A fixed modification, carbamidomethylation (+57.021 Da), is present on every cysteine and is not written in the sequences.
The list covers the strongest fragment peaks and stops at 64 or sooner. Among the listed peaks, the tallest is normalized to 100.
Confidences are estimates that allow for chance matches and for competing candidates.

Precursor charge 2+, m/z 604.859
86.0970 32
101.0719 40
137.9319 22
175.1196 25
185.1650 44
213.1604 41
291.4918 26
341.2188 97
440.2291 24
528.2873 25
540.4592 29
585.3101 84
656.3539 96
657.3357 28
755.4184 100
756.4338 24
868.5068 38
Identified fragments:
- immonium L/I, 86.0970
- immonium Q, 101.0719
- y1, 175.1196
- a2, 185.1650
- b2, 213.1604
- b3, 341.2188
- y4-NH3, 440.2291
- y5, 528.2873
- y6, 585.3101
- y7, 656.3539
- y8, 755.4184
- y9, 868.5068
Suggested sequence: IVQIVAGAPNAR
Estimated confidence: confident
Monoisotopic mass: 1207.7037 Da
Bonds covered: 7 of 11
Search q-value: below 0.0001
Protein: tRNA-binding domain-containing protein (SPD_1713, A0A0H2ZLZ0)
Residues: 125-136
Taxon: Streptococcus pneumoniae

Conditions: Organisms in this study: Streptococcus pneumoniae TIGR4 and Streptococcus pneumoniae D39. The sample: strain: D39; genotype: wild type; material: cell lysate; extract: size-exclusion fractions 4-5, >10 kDa, SDS-PAGE band. Peptides were generated by digestion with trypsin. MS instrument: Q Exactive HF.